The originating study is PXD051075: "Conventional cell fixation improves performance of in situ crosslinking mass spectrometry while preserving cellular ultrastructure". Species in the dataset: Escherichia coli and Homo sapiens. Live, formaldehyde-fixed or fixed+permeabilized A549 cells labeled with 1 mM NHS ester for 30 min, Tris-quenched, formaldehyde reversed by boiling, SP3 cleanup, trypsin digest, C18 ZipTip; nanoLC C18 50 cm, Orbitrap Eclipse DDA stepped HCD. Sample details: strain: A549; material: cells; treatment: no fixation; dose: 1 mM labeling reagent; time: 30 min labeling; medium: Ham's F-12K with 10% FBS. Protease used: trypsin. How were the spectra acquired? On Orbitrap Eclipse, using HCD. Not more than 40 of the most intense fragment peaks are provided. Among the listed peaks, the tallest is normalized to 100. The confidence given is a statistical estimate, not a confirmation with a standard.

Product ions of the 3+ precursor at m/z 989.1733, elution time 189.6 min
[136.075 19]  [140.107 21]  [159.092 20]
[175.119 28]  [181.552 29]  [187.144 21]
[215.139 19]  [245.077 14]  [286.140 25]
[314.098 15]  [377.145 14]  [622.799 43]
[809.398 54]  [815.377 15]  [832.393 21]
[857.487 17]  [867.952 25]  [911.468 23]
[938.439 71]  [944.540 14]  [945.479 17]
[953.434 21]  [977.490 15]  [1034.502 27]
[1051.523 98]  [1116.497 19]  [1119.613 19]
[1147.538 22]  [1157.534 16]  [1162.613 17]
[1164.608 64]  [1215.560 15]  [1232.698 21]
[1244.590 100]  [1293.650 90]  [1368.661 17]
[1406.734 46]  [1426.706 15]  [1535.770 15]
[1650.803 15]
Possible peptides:
  GLDISNVK[Propionyl]HVINFDLPSDIEEYVHR [speculative, 35%]
Observed mass: 2964.498 Da
Matched peaks: 136.08 imm Y, 175.12 y1, 286.14 b3, 377.15 internal NFD, 622.80 y10^2+, 832.39 y6, 945.48 y7, 1119.61 b10, 1147.54 y9, 1232.70 b11, 1244.59 y10